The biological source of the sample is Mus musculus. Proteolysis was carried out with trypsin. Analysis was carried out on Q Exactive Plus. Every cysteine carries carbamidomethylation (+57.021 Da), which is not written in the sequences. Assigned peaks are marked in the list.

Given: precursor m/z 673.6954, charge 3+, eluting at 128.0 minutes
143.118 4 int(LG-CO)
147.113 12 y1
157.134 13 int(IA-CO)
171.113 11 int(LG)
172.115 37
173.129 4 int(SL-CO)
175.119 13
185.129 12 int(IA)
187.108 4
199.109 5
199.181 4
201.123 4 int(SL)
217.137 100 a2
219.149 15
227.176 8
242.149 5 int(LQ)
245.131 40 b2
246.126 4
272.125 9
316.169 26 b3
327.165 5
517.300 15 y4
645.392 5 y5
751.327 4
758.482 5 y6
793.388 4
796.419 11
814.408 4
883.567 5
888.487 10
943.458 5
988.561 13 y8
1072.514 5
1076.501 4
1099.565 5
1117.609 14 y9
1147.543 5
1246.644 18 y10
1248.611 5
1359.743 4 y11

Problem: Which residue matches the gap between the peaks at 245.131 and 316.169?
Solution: With a residue mass of 71.037, alanine (A) matches the gap of 71.038.

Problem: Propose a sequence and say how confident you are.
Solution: MIALGSSLEETEIKLQEK
Match probability: 99%